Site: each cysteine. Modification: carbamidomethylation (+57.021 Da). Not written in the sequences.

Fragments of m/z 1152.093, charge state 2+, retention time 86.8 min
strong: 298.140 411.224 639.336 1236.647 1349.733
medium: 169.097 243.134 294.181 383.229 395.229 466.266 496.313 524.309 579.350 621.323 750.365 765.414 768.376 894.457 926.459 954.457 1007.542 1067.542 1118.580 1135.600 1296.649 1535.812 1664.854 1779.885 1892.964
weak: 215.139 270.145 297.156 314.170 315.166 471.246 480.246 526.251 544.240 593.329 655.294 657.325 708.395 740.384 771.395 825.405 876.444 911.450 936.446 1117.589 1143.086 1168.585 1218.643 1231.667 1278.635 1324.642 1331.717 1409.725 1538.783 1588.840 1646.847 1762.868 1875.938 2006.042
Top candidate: PAELLDEWLTQIEGELATFK [firm, 99%]
Mods: none
Molecular formula: C106H163N23O34
Cleavages seen: 17 of 19
Protein match: Nitronate monooxygenase (nppD, Q0KEX7)
Residues the ladder does not order: P1-A2, F19-K20
Interpreted peaks: b2 at 169.097, internal-LT at 215.139, internal-EL at 243.134, a3 at 270.145, y2 at 294.181, b3 at 298.140, internal-AEL at 314.170, a4 at 383.229, y3 at 395.229, b4 at 411.224, y4 at 466.266, internal-ELLD at 471.246, a5 at 496.313, b5 at 524.309, internal-LDEW at 544.240, y5 at 579.350, b6-H2O at 621.323, b6 at 639.336, y6 at 708.395, a7 at 740.384, b7-H2O at 750.365, y7 at 765.414, b7 at 768.376, y8-H2O at 876.444, y8 at 894.457, a8 at 926.459, b8-H2O at 936.446, b8 at 954.457, y9 at 1007.542, b9 at 1067.542, y10-H2O at 1117.589, y10-NH3 at 1118.580, y10 at 1135.600, prec-H2O²⁺ at 1143.086, b10 at 1168.585, y11-H2O at 1218.643, y11 at 1236.647, b11-H2O at 1278.635, b11 at 1296.649, y12-H2O at 1331.717, y12 at 1349.733, b12 at 1409.725, y13 at 1535.812, b13 at 1538.783, y14-H2O at 1646.847, y14 at 1664.854, y15-NH3 at 1762.868, y15 at 1779.885, y16-NH3 at 1875.938, y16 at 1892.964, y17 at 2006.042

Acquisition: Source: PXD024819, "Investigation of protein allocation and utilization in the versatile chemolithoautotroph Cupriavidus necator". The sample material stems from Cupriavidus necator H16. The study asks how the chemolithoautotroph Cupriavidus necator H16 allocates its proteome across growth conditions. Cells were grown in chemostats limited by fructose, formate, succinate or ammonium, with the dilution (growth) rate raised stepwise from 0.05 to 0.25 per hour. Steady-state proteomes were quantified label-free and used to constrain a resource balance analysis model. Sample conditions: strain: H16 (DSM 428); genome: GCA_000009285.2; material: whole cells; setting: chemostat steady state; medium: minimal medium, ammonium limitation (fructose carbon source); dilution rate: 0.25 per hour. The protease used was trypsin. Fragment spectra were generated by HCD and measured on Q Exactive HF.